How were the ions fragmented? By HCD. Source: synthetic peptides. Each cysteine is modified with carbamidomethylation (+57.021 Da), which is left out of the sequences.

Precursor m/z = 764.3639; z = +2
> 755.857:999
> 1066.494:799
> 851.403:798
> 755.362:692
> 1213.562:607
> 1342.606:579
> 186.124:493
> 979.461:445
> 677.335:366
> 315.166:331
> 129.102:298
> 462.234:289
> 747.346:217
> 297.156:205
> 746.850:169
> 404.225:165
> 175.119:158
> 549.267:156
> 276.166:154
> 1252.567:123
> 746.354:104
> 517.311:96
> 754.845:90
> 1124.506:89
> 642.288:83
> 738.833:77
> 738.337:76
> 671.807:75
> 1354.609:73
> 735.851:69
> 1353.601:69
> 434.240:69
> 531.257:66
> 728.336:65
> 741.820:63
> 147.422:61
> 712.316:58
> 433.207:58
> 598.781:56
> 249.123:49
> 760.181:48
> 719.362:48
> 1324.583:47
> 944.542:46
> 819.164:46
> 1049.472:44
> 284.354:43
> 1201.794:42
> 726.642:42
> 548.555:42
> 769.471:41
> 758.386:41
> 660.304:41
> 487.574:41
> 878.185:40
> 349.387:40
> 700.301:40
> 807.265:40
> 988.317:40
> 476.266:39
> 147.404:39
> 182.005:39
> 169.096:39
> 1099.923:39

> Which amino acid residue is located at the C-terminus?
The residue is arginine (R).

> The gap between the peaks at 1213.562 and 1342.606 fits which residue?
The step is 129.044; glutamate (E) has residue mass 129.043 and matches it.

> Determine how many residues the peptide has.
It contains 13 residues.

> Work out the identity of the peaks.
175.119: y1 +R | 276.166: y2 +T | 404.225: y3 +Q | 517.311: y4 +L | 979.461: y8 | 1066.494: y9 +S | 1213.562: y10 +F | 1342.606: y11 +E | 671.807: y11^2 | 735.851: y12^2 +K | 186.124: b2 +GK | 315.166: b3 +E | 462.234: b4 +F | 549.267: b5 +S | 1124.506: b10 | 1252.567: b11 +Q | 1353.601: b12 +T | 1049.472: y9-NH3 | 169.096: b2-NH3 | 297.156: b3-H2O | 531.257: b5-H2O | 660.304: b6-NH3 | 746.354: b7-H2O | 434.240: a4 | 755.362: precursor-H2O^2 | 755.857: precursor-NH3^2 | 1354.609: b12 13C

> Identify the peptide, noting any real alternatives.
GKEFSQSSCLQTR (high, 99%)

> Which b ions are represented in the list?
b2, b3, b4, b5, b10, b11 and b12.

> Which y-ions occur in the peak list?
y1, y2, y3, y4, y8, y9, y10, y11 and y12.

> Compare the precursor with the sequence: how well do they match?
The calculated m/z is 764.3646, so the error is -1.0 ppm.

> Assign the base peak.
Ion: precursor-NH3^2. m/z: 755.857. Corresponds to the whole peptide after loss of ammonia.